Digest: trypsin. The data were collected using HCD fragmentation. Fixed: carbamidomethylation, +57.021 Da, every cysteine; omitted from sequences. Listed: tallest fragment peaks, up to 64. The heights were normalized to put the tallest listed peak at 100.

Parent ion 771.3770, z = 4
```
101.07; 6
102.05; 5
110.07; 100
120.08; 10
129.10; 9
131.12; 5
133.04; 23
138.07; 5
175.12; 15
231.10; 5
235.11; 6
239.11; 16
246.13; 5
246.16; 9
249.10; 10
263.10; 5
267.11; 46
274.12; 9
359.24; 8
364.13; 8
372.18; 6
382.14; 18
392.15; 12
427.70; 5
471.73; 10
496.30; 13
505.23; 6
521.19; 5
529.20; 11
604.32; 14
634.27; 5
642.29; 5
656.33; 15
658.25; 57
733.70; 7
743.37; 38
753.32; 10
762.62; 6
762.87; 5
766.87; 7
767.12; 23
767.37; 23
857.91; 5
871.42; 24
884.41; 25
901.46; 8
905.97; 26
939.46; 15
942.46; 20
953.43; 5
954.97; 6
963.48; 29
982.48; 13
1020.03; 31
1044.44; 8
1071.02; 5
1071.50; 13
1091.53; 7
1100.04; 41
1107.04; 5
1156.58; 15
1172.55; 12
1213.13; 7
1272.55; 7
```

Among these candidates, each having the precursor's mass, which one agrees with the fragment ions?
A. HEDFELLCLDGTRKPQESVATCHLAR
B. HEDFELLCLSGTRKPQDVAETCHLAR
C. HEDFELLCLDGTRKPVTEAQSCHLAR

(C)
Matched ions (b and y): 23 for A, 20 for B and 31 for C.

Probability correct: 0.99
Assigned peaks: imm. H at 110.07 | b5 at 658.25 | b2 at 267.11 | y19++ at 1100.04 | y6 at 743.37 | y18++ at 1020.03 | y17++ at 963.48 | y16++ at 905.97 | b7 at 884.41 | y7 at 871.42 | imm. C(cam) at 133.04 | precursor-NH3++++ isotope at 767.37 | precursor-NH3++++ at 767.12 | y8 at 942.46 | b3 at 382.14 | a2 at 239.11 | y24+++ at 939.46 | y20++ at 1156.58 | y5 at 656.33 | y1 at 175.12 | y16+++ at 604.32 | y9 at 1071.50 | y25+++ at 982.48 | y4 at 496.30 | internal EDF at 392.15 | y10 at 1172.55 | b4 at 529.20 | y8++ at 471.73 | b2-H2O at 249.10 | b6-H2O at 753.32 | imm. F at 120.08 | internal LC at 274.12 | y2 at 246.16 | y3 at 359.24 | b8 at 1044.44 | b3-H2O at 364.13 | y19+++ at 733.70 | y19-NH3++ at 1091.53 | b10 at 1272.55 | precursor-H2O++++ at 766.87 | y21++ at 1213.13 | y6++ at 372.18 | internal DFEL at 505.23 | imm. Q at 101.07 | internal DF-CO at 235.11 | y17-NH3++ at 954.97 | internal EDFE at 521.19 | b18++ at 1071.02 | b14++ at 857.91 | y7-NH3++ at 427.70 | internal DF at 263.10 | imm. E at 102.05 | internal LC-CO at 246.13 | internal TE at 231.10